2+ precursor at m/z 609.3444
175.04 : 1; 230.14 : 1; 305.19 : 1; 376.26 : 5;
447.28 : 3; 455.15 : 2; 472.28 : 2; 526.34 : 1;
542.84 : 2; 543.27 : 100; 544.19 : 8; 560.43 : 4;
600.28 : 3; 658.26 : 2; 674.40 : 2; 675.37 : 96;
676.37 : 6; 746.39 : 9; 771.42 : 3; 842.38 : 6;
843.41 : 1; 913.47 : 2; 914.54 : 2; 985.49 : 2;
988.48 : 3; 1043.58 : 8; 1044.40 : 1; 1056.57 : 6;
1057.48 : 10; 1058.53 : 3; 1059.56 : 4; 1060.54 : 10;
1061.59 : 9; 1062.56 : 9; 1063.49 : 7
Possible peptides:
1. (tmtpro)-AALDAPAER, probability 99%
Modifications: a TMTpro tag on the N-terminus; Formula: C46[13C]7H89N13[15N]2O17; Precursor mass error: +0.5 ppm; Intensity explained: 78%; Bond coverage: 7 of 8; Protein: Transcriptional regulator, TetR family (KY5_0344, A0A291Q195); Position in protein: 79-87; Protein's organism: Streptomyces formicae; Precursor neutral mass: 1216.674 Da
Identified fragments:
m/z 175.04: y1
m/z 376.26: b1
m/z 447.28: b2
m/z 472.28: y4
m/z 543.27: y5
m/z 544.19: y5 iso1
m/z 560.43: b3
m/z 600.28: p-H2O²⁺
m/z 658.26: y6
m/z 675.37: b4
m/z 676.37: b4 iso1
m/z 746.39: b5
m/z 771.42: y7
m/z 842.38: y8
m/z 914.54: b7
m/z 1043.58: b8
m/z 1044.40: b8 iso1

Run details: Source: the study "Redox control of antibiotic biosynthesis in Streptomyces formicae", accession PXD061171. The sample was prepared from Streptomyces formicae. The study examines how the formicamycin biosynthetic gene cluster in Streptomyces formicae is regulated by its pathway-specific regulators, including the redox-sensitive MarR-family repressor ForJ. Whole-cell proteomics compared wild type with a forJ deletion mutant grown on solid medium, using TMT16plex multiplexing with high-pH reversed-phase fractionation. Sample details: material: whole-cell biomass; medium: SFM agar; time: 5 days growth. The protein sample was treated with trypsin for digestion. Spectra from Orbitrap Eclipse, fragmentation method CID. Fragment tolerance: 0.5 m/z.